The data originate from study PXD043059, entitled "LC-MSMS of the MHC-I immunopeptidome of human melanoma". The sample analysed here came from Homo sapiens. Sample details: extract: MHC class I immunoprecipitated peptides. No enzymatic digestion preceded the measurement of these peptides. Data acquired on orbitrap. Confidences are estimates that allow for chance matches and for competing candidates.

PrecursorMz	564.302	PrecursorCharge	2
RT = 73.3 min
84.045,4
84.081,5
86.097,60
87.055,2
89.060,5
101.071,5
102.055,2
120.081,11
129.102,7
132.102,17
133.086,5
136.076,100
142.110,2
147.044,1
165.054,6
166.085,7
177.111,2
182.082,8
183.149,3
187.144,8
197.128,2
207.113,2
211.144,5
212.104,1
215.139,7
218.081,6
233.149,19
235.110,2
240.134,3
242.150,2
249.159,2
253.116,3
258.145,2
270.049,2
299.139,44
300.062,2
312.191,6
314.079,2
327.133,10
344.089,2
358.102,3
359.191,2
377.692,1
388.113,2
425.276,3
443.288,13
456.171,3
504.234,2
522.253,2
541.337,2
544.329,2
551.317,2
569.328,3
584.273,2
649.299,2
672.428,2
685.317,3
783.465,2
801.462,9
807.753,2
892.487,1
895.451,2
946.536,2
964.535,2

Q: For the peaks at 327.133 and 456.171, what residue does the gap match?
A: The two peaks differ by 129.038; this matches glutamate (E), residue mass 129.043.

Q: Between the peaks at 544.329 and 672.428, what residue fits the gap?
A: The match is lysine (K): gap 128.099, residue mass 128.095.

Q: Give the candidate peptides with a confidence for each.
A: {"YYEKTPLTL": "confident, 99%"}

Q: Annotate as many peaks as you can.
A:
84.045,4 imm. E-H2O
84.081,5 imm. K-NH3
86.097,60 imm. L/I
87.055,2 ?
89.060,5 ?
101.071,5 ?
102.055,2 imm. E
120.081,11 ?
129.102,7 ?
132.102,17 y1+
133.086,5 ?
136.076,100 imm. Y
142.110,2 ?
147.044,1 ?
165.054,6 ?
166.085,7 ?
177.111,2 ?
182.082,8 ?
183.149,3 int. PL-CO
187.144,8 ?
197.128,2 ?
207.113,2 ?
211.144,5 int. PL
212.104,1 ?
215.139,7 y2-H2O+
218.081,6 ?
233.149,19 y2+
235.110,2 ?
240.134,3 int. EK-H2O
242.150,2 ?
249.159,2 ?
253.116,3 ?
258.145,2 int. EK
270.049,2 ?
299.139,44 a2+
300.062,2 ?
312.191,6 int. TPL
314.079,2 ?
327.133,10 b2+
344.089,2 ?
358.102,3 ?
359.191,2 int. EKT
377.692,1 ?
388.113,2 ?
425.276,3 y4-H2O+
443.288,13 y4+
456.171,3 b3+
504.234,2 ?
522.253,2 int. YEKT
541.337,2 ?
544.329,2 y5+
551.317,2 ?
569.328,3 ?
584.273,2 b4+
649.299,2 ?
672.428,2 y6+
685.317,3 b5+
783.465,2 y7-H2O+
801.462,9 y7+
807.753,2 ?
892.487,1 ?
895.451,2 b7+
946.536,2 y8-H2O+
964.535,2 y8+

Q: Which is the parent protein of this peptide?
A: Ankyrin repeat and SOCS box protein 13 (ASB13, Q8WXK3), residues 234 to 242.

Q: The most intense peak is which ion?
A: The ion imm. Y gives the peak at m/z 136.076; it corresponds to the immonium ion of tyrosine.

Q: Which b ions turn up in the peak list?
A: b2, b3, b4, b5 and b7.

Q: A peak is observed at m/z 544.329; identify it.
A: For m/z 544.329, the assignment is y5+: the last 5 residues (TPLTL), charge 1+.